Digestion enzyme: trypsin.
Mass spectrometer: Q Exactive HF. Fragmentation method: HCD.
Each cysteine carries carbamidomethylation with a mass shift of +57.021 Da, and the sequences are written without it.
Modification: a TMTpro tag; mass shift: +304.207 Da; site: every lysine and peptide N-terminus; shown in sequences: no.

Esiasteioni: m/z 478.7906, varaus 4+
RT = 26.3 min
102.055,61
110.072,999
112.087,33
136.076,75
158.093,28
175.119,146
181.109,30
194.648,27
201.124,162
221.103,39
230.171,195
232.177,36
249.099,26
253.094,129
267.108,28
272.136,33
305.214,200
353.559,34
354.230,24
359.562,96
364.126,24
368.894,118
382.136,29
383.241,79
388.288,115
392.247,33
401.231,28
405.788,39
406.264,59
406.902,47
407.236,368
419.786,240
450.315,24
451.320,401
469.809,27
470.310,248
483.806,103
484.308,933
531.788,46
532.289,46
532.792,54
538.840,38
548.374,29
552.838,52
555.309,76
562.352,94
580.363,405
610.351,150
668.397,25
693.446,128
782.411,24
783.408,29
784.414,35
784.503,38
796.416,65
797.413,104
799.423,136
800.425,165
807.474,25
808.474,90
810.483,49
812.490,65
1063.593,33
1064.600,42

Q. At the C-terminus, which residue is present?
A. K (lysine).

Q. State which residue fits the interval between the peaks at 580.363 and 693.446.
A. The spacing comes out at 113.083. That corresponds to leucine or isoleucine (L/I), residue mass 113.084.

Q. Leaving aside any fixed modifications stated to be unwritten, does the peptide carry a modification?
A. No.

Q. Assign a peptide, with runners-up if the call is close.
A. TKEHDIEK (prob. 0.99)

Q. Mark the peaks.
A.
| m/z | ion |
|---|---|
| 102.055 | Imm-E |
| 110.072 | Imm-H |
| 249.099 | int. EH-H2O |
| 253.094 | int. HD |
| 267.108 | int. EH |
| 305.214 | intact tag |
| 364.126 | int. EHD-H2O |
| 368.894 | b4³⁺ |
| 382.136 | int. EHD |
| 406.264 | b1 |
| 407.236 | b5³⁺ |
| 419.786 | b2²⁺ |
| 451.320 | y1 |
| 484.308 | b3²⁺ |
| 552.838 | b4²⁺ |
| 562.352 | y2-H2O |
| 580.363 | y2 |
| 610.351 | b5²⁺ |
| 693.446 | y3 |
| 808.474 | y4 |

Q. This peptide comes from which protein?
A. Serine/arginine-rich splicing factor RS31 (RS31, P92964), residues 105 to 112 (not unique: other genes encoding it, 1).

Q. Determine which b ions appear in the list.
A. b1, b2, b3, b4 and b5.